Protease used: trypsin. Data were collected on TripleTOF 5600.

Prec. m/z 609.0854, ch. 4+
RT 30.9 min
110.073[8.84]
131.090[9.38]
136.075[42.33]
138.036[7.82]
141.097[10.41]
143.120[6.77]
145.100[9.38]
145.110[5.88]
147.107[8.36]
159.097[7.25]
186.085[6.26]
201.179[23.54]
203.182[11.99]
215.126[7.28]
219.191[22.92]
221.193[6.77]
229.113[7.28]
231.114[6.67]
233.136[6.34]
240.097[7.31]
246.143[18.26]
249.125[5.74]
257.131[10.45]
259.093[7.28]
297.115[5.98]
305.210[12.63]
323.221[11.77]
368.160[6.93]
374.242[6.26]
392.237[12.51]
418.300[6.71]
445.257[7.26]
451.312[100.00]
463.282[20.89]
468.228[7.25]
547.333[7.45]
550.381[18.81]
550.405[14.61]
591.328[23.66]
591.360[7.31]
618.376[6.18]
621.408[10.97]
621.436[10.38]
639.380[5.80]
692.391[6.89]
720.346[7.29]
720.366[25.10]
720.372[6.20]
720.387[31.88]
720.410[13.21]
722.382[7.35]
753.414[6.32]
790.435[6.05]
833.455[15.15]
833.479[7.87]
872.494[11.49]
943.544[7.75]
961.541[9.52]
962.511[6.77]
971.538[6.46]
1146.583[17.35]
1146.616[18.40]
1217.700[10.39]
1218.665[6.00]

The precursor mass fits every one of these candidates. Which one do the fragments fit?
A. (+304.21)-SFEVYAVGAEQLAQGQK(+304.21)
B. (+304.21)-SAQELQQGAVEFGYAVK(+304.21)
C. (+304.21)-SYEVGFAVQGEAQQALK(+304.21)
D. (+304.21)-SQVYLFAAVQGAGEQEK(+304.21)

Final answer: B, (+304.21)-SAQELQQGAVEFGYAVK(+304.21). Ion types: b and y; matched: 2 for A, 9 for B, 2 for C and 2 for D.

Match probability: 99%
Fragment annotation: 136.075 imm. Y, 305.210 whole tag, 368.160 FGY internal, 392.237 b1, 451.312 y1, 463.282 b2, 550.381 y2, 621.436 y3, 692.391 a4, 720.387 b4, 833.455 b5, 961.541 b6, 971.538 y6-NH3, 1146.616 b8